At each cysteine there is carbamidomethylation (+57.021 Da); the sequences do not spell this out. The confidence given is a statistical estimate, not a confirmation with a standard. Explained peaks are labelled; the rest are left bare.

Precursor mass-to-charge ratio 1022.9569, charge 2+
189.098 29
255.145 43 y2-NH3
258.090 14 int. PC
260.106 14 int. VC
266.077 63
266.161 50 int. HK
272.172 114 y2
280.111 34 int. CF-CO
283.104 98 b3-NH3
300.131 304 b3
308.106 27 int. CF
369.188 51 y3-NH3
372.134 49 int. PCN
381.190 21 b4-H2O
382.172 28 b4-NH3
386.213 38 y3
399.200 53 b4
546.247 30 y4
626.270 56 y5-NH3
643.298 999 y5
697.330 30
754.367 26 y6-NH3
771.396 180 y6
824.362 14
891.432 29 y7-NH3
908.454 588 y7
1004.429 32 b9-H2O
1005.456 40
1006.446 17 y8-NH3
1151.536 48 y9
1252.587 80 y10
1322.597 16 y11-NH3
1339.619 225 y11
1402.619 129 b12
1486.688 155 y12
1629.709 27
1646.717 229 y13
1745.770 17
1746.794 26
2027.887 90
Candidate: NGQVCFSTQDHKPCNPR
Confidence: 99%
Chemical formula: C83H129N29O28S2 | Error: -0.5 ppm | Intensity explained: 92% | Backbone bonds with an ion: 12 of 16 | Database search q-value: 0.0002 | From protein: Protein phosphatase 1B (PPM1B, O75688) | Order not fixed by the main ion series: N1-Q3, Q9-D10, P16-R17

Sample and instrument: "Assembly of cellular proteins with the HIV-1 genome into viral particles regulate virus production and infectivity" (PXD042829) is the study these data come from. The sample material stems from Homo sapiens. Sample conditions: strain: SupT1; material: Flag immunoprecipitate from cell lysate. The digest was prepared with trypsin. The instrument used was Q Exactive. The peak lists were processed by MaxQuant, which moves fragments of known charge to their 1+ m/z.